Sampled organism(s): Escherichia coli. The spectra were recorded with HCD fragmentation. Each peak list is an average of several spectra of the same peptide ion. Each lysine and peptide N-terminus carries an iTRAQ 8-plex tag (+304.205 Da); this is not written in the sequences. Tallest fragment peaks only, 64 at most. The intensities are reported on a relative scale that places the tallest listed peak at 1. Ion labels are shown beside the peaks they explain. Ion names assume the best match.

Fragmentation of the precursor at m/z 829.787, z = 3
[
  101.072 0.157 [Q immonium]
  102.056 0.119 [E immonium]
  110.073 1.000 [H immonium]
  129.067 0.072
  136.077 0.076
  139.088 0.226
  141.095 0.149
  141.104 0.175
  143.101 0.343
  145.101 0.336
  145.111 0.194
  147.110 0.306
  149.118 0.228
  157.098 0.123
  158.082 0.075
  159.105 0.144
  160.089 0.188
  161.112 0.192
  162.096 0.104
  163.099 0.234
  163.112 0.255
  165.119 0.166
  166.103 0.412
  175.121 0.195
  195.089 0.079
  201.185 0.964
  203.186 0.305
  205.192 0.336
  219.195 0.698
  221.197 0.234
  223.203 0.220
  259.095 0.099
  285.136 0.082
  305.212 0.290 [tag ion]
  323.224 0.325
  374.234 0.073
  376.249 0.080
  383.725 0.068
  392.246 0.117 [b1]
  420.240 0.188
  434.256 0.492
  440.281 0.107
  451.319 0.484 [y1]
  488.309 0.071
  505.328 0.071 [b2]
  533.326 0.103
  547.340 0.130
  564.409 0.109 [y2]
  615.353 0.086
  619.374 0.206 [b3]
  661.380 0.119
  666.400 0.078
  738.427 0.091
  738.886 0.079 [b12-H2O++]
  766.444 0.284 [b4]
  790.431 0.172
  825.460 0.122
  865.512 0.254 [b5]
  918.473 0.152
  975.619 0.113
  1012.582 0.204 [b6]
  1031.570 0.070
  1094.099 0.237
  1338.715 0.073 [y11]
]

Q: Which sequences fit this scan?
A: SLNFVFHGGSGSTAQEIK
Posterior probability: 99%

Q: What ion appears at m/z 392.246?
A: m/z 392.246, ion b1, the first residue (S), charge 1+.

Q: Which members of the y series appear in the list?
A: y1, y2 and y11.

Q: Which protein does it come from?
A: Fructose-bisphosphate aldolase class 2 (fbaA, P0AB71), residues 259 to 276.

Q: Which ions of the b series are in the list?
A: b1, b2, b3, b4, b5 and b6.